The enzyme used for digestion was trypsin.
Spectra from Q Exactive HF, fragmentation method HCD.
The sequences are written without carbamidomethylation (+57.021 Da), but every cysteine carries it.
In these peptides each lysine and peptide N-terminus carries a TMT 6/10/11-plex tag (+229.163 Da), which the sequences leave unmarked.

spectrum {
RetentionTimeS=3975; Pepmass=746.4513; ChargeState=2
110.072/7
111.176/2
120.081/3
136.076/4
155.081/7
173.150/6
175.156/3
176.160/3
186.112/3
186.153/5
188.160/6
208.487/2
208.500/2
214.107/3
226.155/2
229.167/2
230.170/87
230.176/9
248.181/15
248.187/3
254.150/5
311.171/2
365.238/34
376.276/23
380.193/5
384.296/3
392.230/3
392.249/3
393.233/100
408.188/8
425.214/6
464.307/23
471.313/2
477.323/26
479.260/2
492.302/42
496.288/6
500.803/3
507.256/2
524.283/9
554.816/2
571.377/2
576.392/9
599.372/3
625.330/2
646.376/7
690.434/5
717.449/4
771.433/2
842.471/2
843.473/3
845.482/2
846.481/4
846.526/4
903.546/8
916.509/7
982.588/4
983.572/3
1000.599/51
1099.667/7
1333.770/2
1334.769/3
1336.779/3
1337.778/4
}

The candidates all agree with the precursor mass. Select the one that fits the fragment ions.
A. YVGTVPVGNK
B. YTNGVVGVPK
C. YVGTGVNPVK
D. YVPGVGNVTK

Best fit: D
b and y ions with a match: 7 for A, 3 for B, 6 for C and 13 for D.

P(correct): 99%
Fragment matches: y1 (376.276), y2 (477.323), y3 (576.392), y4 (690.434), y6 (846.526), y7 (903.546), y8 (1000.599), y8^2+ (500.803), y9 (1099.667), b1 (393.233), b2 (492.302), b4 (646.376), b7 (916.509), y8-H2O (982.588), y8-NH3 (983.572), a1 (365.238), a2 (464.307), internal PG (155.081), internal VPG (254.150), internal PGVG (311.171), internal PGVGN (425.214), internal PGVGNV (524.283), immonium Y (136.076), cleaved tag (230.170)